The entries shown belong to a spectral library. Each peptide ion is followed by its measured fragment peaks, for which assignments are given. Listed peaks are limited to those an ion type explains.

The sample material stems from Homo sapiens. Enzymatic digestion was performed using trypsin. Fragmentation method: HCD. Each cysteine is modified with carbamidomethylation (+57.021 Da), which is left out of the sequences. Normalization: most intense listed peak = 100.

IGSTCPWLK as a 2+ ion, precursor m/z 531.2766
[129.10, 2.28] [y1-H2O+]
[130.09, 3.74] [y1-NH3+]
[133.04, 1.84] [C(cam) immonium]
[143.12, 6.59] [a2+]
[147.11, 9.42] [y1+]
[171.11, 23.05] [b2+]
[189.09, 2.31] [internal-ST]
[256.15, 1.95] [internal-PW-CO]
[258.15, 3.94] [b3+]
[260.20, 4.85] [y2+]
[284.14, 5.08] [internal-PW]
[341.18, 2.12] [b4-H2O+]
[352.18, 2.96] [y5++]
[397.22, 5.14] [internal-PWL]
[402.71, 2.05] [y6++]
[437.22, 4.97] [y7-H2O++]
[444.17, 2.22] [internal-CPW]
[446.28, 2.63] [y3+]
[465.73, 5.37] [y8-H2O++]
[522.27, 5.98] [p-H2O++]
[543.33, 36.79] [y4+]
[557.26, 2.15] [internal-CPWL]
[686.34, 1.83] [y5-NH3+]
[703.36, 18.19] [y5+]
[784.35, 4.31] [b7-H2O+]
[802.36, 4.38] [b7+]
[804.41, 14.66] [y6+]
[891.44, 35.40] [y7+]
[930.45, 13.56] [y8-H2O+]
[948.46, 100.00] [y8+]
Estimated confidence: very high, 99%

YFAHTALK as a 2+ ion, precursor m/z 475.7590
[110.07, 6.42] [H immonium]
[120.08, 23.39] [F immonium]
[129.10, 16.38] [y1-H2O+]
[130.09, 15.54] [y1-NH3+]
[136.08, 100.00] [Y immonium]
[147.11, 21.70] [y1+]
[209.10, 6.59] [internal-AH]
[239.11, 4.20] [internal-HT]
[260.20, 6.04] [y2+]
[283.14, 79.05] [a2+]
[285.17, 7.86] [y5++]
[310.15, 9.11] [internal-AHT]
[311.14, 19.46] [b2+]
[320.69, 10.30] [y6++]
[331.24, 6.90] [y3+]
[356.17, 3.28] [internal-FAH]
[381.19, 10.69] [internal-AHTA]
[394.23, 20.24] [y7++]
[423.24, 5.20] [internal-HTAL]
[432.28, 20.69] [y4+]
[457.22, 2.74] [internal-FAHT]
[467.25, 3.93] [p-NH3++]
[551.33, 4.96] [y5-H2O+]
[569.34, 22.07] [y5+]
[620.28, 3.10] [b5+]
[622.37, 8.25] [y6-H2O+]
[640.38, 71.73] [y6+]
[673.31, 6.65] [b6-H2O+]
[691.32, 8.41] [b6+]
[769.44, 2.87] [y7-H2O+]
[787.45, 29.64] [y7+]
[804.41, 4.25] [b7+]
Estimated confidence: very high, 99%

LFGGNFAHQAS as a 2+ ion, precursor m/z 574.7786
[110.07, 2.39] [H immonium]
[120.08, 48.63] [F immonium]
[205.10, 3.58] [internal-FG]
[233.17, 100.00] [a2+]
[261.16, 24.06] [b2+]
[266.13, 5.25] [internal-HQ]
[287.14, 2.98] [y3-H2O+]
[305.15, 2.81] [y3+]
[318.18, 3.88] [b3+]
[337.16, 4.30] [internal-AHQ]
[376.16, 2.26] [internal-FGGN]
[442.21, 20.81] [y4+]
[472.22, 2.32] [b5-NH3+]
[513.24, 9.56] [y5+]
[518.24, 6.52] [y10++]
[660.31, 7.21] [y6+]
[774.36, 4.84] [y7+]
[831.38, 10.82] [y8+]
[870.39, 5.49] [y9-H2O+]
[871.37, 10.85] [y9-NH3+]
[888.40, 93.12] [y9+]
[1018.44, 2.37] [y10-NH3+]
[1035.47, 23.22] [y10+]
Estimated confidence: very high, 99%